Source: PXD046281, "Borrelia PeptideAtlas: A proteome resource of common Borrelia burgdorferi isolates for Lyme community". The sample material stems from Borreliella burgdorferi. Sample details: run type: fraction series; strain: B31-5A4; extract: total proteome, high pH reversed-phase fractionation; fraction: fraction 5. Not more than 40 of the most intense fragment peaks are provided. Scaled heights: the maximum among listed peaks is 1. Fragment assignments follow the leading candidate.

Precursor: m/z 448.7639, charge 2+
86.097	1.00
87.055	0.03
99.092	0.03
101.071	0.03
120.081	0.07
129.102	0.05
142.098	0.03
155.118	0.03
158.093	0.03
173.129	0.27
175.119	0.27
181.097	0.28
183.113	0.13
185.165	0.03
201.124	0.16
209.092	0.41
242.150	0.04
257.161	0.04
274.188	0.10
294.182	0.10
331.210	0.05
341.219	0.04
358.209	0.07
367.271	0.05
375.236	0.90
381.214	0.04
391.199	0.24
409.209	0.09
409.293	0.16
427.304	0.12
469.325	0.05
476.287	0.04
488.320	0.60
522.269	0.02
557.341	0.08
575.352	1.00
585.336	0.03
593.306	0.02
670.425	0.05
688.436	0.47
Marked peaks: 294.182 -> y2; 409.209 -> y3; 375.236 -> b3; 488.320 -> b4; 129.102 -> y1-H2O; 391.199 -> y3-H2O; 358.209 -> b3-NH3; 585.336 -> b5-H2O; 86.097 -> L/I immonium; 120.081 -> F immonium
Leading candidate: VKFIN[Deamidated]FK (85%); else something else (15%)
Chemical formula: C45H69N9O10 | Calculated mass: 895.5167 Da | Intensity explained: 43% | Measured neutral mass: 895.513 Da